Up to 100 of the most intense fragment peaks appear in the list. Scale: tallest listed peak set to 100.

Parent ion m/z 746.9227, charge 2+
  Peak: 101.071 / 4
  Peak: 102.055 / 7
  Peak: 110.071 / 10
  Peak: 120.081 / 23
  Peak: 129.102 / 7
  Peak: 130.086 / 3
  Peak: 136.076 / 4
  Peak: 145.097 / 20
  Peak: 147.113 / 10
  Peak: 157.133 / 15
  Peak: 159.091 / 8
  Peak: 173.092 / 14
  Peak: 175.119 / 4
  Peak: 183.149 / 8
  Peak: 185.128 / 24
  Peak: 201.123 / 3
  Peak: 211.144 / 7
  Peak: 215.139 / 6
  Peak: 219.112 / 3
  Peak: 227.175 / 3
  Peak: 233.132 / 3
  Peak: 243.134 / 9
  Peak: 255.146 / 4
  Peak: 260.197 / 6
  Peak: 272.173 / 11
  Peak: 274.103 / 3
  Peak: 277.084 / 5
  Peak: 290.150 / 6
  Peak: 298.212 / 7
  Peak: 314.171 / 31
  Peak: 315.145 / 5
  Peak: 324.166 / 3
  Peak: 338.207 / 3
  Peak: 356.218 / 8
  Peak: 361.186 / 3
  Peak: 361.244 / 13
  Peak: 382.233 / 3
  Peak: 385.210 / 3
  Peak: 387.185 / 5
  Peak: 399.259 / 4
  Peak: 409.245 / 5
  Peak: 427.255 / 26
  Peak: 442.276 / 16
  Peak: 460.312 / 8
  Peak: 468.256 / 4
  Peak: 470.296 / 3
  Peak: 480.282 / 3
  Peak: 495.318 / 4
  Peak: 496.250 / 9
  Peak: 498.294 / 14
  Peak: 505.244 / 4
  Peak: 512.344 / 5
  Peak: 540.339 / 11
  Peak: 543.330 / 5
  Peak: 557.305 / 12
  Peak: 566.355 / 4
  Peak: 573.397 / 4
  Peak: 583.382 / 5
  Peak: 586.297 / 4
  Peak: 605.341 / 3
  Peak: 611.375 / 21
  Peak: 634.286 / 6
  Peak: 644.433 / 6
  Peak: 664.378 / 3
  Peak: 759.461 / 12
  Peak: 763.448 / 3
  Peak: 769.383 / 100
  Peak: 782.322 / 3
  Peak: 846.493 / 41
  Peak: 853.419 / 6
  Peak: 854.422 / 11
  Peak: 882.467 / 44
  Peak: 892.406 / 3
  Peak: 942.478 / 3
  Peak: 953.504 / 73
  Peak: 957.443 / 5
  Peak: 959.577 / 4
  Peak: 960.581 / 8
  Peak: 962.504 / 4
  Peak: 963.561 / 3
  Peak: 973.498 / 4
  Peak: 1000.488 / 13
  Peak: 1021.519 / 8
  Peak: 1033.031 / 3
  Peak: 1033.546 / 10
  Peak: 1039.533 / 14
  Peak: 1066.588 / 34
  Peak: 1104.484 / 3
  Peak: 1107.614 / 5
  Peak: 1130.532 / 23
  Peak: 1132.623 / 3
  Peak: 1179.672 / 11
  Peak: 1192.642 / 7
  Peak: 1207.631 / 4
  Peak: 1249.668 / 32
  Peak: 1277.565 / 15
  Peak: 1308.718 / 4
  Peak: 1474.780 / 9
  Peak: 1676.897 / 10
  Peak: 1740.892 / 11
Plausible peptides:
* ALELLALPDDGIPR [confident]
Modifications: none
Chemical formula: C67H113N17O21
Error: +0.8 ppm
Matched intensity: 50%
Cleavages seen: 10 of 13
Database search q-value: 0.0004
Precursor neutral mass: 1491.831 Da
Order taken from the database: A1-L2, P8-D9, G11-I12
Ion assignments:
175.119,y1
272.173,y2
442.276,y4
557.305,y5
769.383,y7
882.467,y8
953.504,y9
1066.588,y10
1179.672,y11
1308.718,y12
185.128,b2
314.171,b3
427.255,b4
540.339,b5
611.375,b6
255.146,y2-NH3
468.256,y9-H2O++
409.245,b4-H2O
157.133,a2
399.259,a4
512.344,a5
583.382,a6
183.149,internal-LP-CO
211.144,internal-LP
215.139,internal-LE-CO
227.175,internal-LL
243.134,internal-LE
298.212,internal-LLA
338.207,internal-LEL-H2O
356.218,internal-LEL
102.055,imm. E

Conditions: Derived from Nicotiana benthamiana. Sample details: material: leaf nuclear fractions and isolated Cajal bodies; extract: fluorescence-activated sorted nuclei and particles, crosslink reversed; method: label-free, Orbitrap Exploris 480, top20 HCD; pooled peak list. The peptides result from digestion with trypsin. Processing: isotope clusters collapsed and converted to charge 1; other peaks left as measured.